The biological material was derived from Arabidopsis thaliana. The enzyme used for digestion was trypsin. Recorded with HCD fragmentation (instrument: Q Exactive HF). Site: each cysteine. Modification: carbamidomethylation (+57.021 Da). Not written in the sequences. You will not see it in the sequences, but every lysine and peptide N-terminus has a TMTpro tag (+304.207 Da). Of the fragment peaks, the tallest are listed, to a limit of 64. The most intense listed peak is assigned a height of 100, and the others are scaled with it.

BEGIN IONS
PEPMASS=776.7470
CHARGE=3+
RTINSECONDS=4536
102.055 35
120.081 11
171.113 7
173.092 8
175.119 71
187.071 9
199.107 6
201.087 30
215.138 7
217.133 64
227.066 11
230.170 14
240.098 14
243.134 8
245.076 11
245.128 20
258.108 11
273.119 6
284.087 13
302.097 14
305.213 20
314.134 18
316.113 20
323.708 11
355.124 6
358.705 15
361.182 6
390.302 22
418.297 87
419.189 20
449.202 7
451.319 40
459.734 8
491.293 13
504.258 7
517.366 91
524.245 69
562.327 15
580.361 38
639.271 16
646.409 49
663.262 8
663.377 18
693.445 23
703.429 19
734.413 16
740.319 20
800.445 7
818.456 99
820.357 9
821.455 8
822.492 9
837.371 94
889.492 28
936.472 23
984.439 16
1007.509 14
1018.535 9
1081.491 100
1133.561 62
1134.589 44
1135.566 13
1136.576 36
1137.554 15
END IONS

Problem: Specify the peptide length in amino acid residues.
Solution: Residue count: 15.

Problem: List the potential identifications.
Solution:
1) WATASDAEIEQELEK, probability 99%

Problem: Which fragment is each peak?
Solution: immonium E at 102.06 | whole tag at 305.21 | y1 at 451.32 | b1 at 491.29 | b2 at 562.33 | y2 at 580.36 | b3 at 663.38 | y3 at 693.45 | b4 at 734.41 | y4 at 822.49 | b6 at 936.47 | b7 at 1007.51

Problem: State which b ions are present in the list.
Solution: b1, b2, b3, b4, b6 and b7.

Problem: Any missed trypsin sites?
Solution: No.

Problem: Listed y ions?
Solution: y1, y2, y3 and y4.